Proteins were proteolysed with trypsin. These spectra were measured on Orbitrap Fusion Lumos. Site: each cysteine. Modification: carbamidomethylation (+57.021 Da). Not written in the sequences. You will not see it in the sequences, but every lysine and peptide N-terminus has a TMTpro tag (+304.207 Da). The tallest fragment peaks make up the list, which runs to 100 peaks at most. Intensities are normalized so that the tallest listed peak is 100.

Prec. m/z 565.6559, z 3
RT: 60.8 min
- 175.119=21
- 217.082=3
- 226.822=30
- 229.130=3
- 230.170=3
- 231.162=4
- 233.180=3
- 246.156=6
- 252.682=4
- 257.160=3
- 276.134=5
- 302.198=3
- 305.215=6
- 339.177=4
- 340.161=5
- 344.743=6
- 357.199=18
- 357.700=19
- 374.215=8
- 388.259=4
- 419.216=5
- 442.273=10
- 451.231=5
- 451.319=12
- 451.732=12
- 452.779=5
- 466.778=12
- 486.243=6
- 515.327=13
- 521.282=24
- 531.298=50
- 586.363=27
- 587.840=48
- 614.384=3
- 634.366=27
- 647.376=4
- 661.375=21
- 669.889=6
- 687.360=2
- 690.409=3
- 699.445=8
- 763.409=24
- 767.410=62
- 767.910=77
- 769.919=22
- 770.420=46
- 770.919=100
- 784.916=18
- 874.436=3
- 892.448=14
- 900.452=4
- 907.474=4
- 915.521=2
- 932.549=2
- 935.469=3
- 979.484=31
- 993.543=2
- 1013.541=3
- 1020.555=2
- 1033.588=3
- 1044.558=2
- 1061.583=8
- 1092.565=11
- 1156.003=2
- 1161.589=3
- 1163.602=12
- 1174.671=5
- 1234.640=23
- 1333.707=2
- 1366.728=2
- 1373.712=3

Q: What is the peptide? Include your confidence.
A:
- RAALSEELFQAR [secure, 99%]

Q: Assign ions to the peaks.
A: 175.119 = y1, 217.082 = int. SE, 229.130 = y2-NH3, 231.162 = b1++, 246.156 = y2, 276.134 = int. FQ, 302.198 = b3++, 305.215 = whole tag, 374.215 = y3, 466.778 = b6++, 515.327 = b2-NH3, 521.282 = y4, 531.298 = b7++, 586.363 = b3-NH3, 587.840 = b8++, 634.366 = y5, 661.375 = b9++, 699.445 = b4-NH3, 763.409 = y6, 874.436 = y7-H2O, 892.448 = y7, 915.521 = b6-NH3, 932.549 = b6, 979.484 = y8, 1033.588 = a7, 1044.558 = b7-NH3, 1061.583 = b7, 1092.565 = y9, 1163.602 = y10, 1174.671 = b8, 1234.640 = y11